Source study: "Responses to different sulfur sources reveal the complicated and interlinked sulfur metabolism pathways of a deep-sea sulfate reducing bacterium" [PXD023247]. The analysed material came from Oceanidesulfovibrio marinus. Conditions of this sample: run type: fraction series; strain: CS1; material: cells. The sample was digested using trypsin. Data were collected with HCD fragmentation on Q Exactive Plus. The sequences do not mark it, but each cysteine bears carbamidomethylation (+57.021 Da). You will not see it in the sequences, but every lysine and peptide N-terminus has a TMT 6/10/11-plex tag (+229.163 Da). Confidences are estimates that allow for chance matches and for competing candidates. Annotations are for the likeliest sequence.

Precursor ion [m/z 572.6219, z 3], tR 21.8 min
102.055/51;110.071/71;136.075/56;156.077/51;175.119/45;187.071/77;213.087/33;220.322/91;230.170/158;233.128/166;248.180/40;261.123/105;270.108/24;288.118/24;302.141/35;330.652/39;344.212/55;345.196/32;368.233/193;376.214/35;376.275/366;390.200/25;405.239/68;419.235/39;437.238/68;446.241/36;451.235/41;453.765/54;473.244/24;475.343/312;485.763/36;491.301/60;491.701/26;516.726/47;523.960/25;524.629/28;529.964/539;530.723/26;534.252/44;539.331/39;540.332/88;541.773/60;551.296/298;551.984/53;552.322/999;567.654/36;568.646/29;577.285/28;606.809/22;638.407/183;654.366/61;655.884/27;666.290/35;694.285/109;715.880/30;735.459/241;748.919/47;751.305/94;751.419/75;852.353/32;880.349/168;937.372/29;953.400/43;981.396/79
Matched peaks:
| m/z | ion |
|---|---|
| 376.28 | y1 |
| 475.34 | y2 |
| 735.46 | y4 |
| 368.23 | y4^2 |
| 638.41 | y3 |
| 880.35 | b6 |
| 230.17 | whole tag |
| 694.29 | b4 |
| 751.31 | b5 |
| 981.40 | b7 |
| 136.08 | imm(Y) |
| 102.06 | imm(E) |
| 534.25 | b3 |
| 953.40 | a7 |
| 666.29 | a4 |
| 852.35 | a6 |
| 390.20 | b1 |
| 288.12 | internal GET |
| 270.11 | internal GET-H2O |
Interpretation: CSGCGETPYVK
Probability: 0.99
Modified residues: only the fixed ones; Molecular formula: C67[13C]8H120N16[15N]2O23S2; Matched intensity: 36%; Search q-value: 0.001; Source protein: Pyruvate:ferredoxin oxidoreductase (nifJ, A0ABX6NC80); Position in protein: 809-819; Protein's organism: Oceanidesulfovibrio marinus; Observed mass: 1714.844 Da; Residues the ladder does not order: S2-G3